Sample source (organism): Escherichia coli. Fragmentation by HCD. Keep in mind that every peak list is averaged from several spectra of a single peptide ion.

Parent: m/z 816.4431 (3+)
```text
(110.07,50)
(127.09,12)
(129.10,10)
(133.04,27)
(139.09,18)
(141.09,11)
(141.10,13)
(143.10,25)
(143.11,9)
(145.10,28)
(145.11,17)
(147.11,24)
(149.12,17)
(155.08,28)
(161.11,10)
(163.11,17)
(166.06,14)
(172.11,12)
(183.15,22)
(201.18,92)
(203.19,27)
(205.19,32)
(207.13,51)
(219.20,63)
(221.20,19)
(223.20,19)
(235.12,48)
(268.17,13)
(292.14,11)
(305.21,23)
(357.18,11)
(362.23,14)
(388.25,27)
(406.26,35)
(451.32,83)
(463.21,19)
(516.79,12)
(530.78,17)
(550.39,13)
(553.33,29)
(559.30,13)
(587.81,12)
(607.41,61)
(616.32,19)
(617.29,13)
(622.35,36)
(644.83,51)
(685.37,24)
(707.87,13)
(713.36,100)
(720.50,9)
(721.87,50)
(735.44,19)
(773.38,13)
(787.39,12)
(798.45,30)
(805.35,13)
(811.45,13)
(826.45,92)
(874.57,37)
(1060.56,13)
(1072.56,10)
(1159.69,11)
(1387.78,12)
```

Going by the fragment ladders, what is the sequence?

A precursor at m/z 816.4431 with charge 3+ means a neutral mass of 2446.307 Da.

y series, read from the C-terminus, beginning at water plus a proton (19.018):
y1 451.32: +432.30 = K(+304.21)
y2 550.39: +99.07 = V
y3 607.41: +57.02 = G
y4 720.50: +113.09 = L/I
y6 874.57: +154.07 = possibly G + P
y? 1159.69: +285.12 = a stretch of undetermined residues
y? 1387.78: +228.09 = possibly M + P, or N + N
The whole peptide (MH+) lies 1059.53 above the last y ion, matching a stretch of undetermined residues

b ladder, starting at 1.007 for a proton, read from the N-terminus:
b1 406.26: +405.25 = T with the terminal +304.21
b2 553.33: +147.07 = F
b? 713.36: +160.03 = possibly C + G
b? 826.45: +113.09 = L/I
b? 1060.56: +234.11 = possibly A + Y, or F + S, or H + P

Sequence with mass gaps: [iTRAQ8plex]-TF<gap 160.03>L<gap 234.11><gap 228.09><gap 285.12><gap 154.07>LGVK[iTRAQ8plex]. L is written for L/I.

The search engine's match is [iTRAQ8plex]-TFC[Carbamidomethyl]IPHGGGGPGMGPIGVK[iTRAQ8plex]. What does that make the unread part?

C[Carbamidomethyl] weighs 160.031, for the gap of 160.03.
PH weighs 234.112, for the gap of 234.11.
GGGG weighs 228.086, for the gap of 228.09.
PGM weighs 285.115, for the gap of 285.12.
GP weighs 154.074, for the gap of 154.07.
The peptide's calculated mass is 2446.307 Da.

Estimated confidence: 99%
Fragment assignments:
* 451.32 = y_1+
* 550.39 = y_2+
* 607.41 = y_3+
* 720.50 = y_4+
* 874.57 = y_6+
* 1159.69 = y_9+
* 1387.78 = y_13+
* 811.45 = y_15++
* 406.26 = b_1+
* 553.33 = b_2+
* 713.36 = b_3+
* 826.45 = b_4+
* 1060.56 = b_6+
* 530.78 = b_6++
* 559.30 = b_7++
* 587.81 = b_8++
* 616.32 = b_9++
* 644.83 = b_10++
* 721.87 = b_12++
* 787.39 = b_13++
* 685.37 = a_3+
* 798.45 = a_4+
* 127.09 = int(GP-CO)
* 155.08 = int(GP)
* 207.13 = int(PH-CO)
* 235.12 = int(PH)
* 268.17 = int(GPI)
* 292.14 = int(PHG)
* 463.21 = int(PHGGGG)
* 110.07 = Imm-H
* 133.04 = Imm-C(cam)
* 305.21 = cleaved tag